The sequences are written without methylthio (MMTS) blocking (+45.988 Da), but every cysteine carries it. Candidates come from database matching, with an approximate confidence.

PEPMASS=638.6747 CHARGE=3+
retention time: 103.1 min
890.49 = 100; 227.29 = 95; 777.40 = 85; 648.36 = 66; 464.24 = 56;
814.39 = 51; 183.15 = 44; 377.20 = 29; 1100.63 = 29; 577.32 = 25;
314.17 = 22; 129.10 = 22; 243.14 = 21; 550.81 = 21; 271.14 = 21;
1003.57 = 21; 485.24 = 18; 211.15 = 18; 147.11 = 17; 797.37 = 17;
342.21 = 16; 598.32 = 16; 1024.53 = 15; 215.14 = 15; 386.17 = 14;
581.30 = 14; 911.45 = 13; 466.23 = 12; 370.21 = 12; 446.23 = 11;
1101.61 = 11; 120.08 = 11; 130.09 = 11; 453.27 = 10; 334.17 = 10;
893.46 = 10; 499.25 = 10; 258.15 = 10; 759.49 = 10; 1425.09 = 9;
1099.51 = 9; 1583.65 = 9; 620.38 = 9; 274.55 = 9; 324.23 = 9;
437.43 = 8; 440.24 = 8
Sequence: VGNVDISEPILEAISTEK
Assignment confidence: firm
Theoretical neutral mass: 1912.9993 Da
Backbone bonds with an ion: 13 of 17
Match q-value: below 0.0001
Precursor neutral mass: 1913.002 Da
Residues the ladder does not order: V1-N3, S7-E8, T16-E17
Assignments: 147.11 y(1), 377.20 y(3), 464.24 y(4), 577.32 y(5), 648.36 y(6), 777.40 y(7), 890.49 y(8), 1003.57 y(9), 1100.63 y(10), 550.81 y(10)²⁺, 271.14 b(3), 370.21 b(4), 485.24 b(5), 598.32 b(6), 814.39 b(8), 911.45 b(9), 1024.53 b(10), 130.09 y(1)-NH3, 258.15 y(2)-H2O, 446.23 y(4)-H2O, 581.30 b(6)-NH3, 797.37 b(8)-NH3, 129.10 a(2), 342.21 a(4), 183.15 internal PI-CO, 211.15 internal PI, 215.14 internal LE-CO, 243.14 internal LE, 314.17 internal LEA, 324.23 internal PIL, 386.17 internal GNVD, 453.27 internal EPIL

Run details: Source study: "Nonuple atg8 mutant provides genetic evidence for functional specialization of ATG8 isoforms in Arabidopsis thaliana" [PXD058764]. The sample was sourced from Arabidopsis thaliana. Sample conditions: strain: Col-0; material: seedlings, 7-day-old; extract: streptavidin pull-down of biotinylated proteins, on-bead trypsin digest. Protease: trypsin. MS instrument: Orbitrap Exploris 480 | fragmentation: HCD.